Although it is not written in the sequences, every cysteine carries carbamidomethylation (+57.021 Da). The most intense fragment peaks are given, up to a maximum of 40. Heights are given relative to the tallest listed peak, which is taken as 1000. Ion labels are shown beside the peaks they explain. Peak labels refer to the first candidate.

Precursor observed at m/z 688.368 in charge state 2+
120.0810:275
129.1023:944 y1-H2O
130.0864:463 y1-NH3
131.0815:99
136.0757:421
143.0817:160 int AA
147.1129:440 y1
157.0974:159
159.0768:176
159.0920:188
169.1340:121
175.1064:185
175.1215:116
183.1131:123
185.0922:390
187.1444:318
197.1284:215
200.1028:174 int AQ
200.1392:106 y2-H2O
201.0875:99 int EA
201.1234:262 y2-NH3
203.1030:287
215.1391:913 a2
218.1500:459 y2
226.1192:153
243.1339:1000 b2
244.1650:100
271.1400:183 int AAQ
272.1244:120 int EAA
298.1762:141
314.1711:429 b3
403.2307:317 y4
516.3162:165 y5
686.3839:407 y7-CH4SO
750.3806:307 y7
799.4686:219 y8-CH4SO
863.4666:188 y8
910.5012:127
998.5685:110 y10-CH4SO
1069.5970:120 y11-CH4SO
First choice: LEAAQISM(ox)LGQAK
Confidence: 99%
Mods: oxidation on M8 | Formula: C58H102N16O20S | Calculated mass: 1374.7177 Da | Intensity explained: 68% | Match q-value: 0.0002 | Protein match: Chaperonin GroEL (groEL, Q73NH7) | Precursor neutral mass: 1374.721 Da

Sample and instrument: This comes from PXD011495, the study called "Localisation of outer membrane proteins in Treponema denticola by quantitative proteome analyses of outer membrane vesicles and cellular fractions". Organism of origin: Treponema denticola ATCC 35405. Conditions of this sample: strain: ATCC 35405. Enzymatic digestion was performed using trypsin. Instrument: Q Exactive.